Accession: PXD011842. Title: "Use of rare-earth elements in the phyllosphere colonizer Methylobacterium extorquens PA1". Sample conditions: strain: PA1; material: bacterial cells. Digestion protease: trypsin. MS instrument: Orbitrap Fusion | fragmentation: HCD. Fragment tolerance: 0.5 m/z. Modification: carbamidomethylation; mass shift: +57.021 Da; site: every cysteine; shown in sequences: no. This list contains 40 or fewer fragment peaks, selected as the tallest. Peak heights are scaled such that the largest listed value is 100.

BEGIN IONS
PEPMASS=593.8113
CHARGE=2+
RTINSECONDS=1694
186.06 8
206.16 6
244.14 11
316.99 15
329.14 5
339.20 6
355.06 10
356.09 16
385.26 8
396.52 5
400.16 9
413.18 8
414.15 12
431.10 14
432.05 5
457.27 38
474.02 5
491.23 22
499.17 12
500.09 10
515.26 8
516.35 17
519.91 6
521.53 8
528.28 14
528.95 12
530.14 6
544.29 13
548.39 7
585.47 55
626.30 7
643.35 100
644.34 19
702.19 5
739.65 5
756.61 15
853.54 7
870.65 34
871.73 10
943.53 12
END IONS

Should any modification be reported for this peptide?
No modification to report.

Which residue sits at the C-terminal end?
Lysine (K).

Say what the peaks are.
244.14,y2 +PK
400.16,y3 +R
457.27,y4 +G
643.35,y5 +W
756.61,y6 +I
870.65,y7 +N
528.28,y9(2+) +GQ
316.99,b3 +MGQ
431.10,b4 +N
544.29,b5 +I
943.53,b8 +WGR
626.30,y5-17
853.54,y7-17
413.18,b4-18
414.15,b4-17
432.05,b4 iso1
644.34,y5 iso1
871.73,y7 iso1

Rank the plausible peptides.
MGQNIWGRPK
Reliability: 99%